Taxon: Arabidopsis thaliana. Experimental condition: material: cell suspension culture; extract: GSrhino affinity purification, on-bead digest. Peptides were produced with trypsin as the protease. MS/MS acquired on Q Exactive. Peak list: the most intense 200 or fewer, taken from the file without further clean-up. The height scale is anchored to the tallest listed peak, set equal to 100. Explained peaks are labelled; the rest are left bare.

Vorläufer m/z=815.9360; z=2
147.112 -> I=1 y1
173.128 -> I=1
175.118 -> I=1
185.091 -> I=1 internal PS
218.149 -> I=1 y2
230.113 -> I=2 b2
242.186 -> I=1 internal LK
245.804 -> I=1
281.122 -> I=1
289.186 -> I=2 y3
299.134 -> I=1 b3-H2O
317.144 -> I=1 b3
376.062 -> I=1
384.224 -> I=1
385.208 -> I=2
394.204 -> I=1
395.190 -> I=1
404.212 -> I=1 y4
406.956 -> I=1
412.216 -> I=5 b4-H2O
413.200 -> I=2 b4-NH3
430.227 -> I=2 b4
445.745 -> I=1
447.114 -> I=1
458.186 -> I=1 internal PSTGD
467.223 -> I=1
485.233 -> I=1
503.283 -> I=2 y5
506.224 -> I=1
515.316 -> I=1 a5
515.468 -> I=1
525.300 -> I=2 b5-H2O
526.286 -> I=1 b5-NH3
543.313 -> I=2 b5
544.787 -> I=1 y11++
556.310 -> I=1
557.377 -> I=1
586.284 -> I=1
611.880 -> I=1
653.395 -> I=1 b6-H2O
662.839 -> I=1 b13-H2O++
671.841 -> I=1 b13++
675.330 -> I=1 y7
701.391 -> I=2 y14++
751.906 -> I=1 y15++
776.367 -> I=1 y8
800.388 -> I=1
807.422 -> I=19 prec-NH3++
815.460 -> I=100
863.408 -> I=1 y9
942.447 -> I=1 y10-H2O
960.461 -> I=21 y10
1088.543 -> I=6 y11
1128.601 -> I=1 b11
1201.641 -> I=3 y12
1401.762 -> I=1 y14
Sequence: QTSILKPSTGDVDAAK
Reliability: confident
Formula: C69H119N19O26 | Mass error: +0.1 ppm | Backbone bonds with an ion: 14 of 15 | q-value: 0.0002